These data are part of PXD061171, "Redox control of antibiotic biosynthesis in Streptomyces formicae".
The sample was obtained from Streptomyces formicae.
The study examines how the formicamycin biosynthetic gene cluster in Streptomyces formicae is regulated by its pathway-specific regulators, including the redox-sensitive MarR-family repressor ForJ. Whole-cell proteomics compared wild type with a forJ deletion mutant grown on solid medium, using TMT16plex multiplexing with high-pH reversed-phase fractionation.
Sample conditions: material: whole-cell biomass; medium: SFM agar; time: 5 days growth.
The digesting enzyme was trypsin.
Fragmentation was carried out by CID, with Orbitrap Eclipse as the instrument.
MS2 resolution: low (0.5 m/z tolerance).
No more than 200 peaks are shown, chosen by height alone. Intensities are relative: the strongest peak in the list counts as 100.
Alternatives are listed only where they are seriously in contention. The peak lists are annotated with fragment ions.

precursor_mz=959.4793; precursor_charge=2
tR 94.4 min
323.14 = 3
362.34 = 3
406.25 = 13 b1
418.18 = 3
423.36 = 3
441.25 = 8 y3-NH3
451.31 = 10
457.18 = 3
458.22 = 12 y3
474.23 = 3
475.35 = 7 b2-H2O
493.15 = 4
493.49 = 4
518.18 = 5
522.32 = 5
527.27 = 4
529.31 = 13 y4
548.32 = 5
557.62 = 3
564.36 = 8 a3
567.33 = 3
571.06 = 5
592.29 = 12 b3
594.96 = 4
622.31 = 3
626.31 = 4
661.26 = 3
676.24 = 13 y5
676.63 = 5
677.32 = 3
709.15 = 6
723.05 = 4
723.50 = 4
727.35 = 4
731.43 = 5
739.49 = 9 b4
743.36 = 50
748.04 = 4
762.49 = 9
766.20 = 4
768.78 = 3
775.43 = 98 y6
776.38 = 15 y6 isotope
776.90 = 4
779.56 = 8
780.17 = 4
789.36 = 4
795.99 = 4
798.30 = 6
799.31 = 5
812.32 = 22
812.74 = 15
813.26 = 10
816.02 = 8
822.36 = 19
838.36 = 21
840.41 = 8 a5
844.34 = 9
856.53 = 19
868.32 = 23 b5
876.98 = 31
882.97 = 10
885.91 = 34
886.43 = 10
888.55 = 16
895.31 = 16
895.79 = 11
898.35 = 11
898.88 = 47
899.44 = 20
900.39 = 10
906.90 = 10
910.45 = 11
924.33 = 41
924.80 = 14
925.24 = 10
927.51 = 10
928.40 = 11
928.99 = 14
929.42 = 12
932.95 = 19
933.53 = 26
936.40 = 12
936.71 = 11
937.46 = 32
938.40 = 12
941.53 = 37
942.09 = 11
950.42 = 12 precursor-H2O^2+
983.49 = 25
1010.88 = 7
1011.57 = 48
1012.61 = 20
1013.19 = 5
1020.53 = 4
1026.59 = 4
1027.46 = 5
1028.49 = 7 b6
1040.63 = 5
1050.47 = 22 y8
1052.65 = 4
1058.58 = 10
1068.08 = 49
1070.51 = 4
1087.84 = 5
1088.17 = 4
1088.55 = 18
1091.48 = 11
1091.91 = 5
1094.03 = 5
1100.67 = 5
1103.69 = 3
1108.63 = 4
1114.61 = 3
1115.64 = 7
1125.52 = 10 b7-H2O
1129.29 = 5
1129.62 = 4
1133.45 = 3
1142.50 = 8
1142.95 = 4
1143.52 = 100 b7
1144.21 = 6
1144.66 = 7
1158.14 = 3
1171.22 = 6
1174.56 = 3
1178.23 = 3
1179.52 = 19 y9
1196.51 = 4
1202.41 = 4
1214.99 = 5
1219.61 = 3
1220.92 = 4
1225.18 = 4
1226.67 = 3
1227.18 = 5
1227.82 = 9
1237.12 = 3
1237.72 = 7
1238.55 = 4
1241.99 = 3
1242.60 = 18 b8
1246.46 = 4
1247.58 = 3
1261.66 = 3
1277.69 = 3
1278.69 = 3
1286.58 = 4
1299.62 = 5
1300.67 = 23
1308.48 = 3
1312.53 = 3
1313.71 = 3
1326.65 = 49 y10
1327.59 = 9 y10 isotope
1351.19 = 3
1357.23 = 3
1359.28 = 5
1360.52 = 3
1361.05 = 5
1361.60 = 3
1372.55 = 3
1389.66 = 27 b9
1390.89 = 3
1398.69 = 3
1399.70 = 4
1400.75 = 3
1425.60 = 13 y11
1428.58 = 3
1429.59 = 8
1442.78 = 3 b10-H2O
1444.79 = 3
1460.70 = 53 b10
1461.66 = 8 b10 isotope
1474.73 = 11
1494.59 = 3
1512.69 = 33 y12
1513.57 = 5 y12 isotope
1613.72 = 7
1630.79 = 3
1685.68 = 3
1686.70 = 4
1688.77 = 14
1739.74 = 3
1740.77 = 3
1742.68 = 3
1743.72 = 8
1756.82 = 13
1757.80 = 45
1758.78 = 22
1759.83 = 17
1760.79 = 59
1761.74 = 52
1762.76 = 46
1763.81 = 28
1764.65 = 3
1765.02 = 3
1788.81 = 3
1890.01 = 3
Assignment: (tmtpro)-TSVFEC(cam)DVFAPWR
Est. probability: 99%
Mods: a TMTpro tag on the N-terminus and carbamidomethylation on C6 | Elemental formula: C82[13C]7H129N19[15N]2O24S | Theoretical neutral mass: 1916.9416 Da | Precursor error: +1.3 ppm | Explained intensity: 27% | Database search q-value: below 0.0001 | Organism: Streptomyces formicae | Precursor neutral mass: 1916.944 Da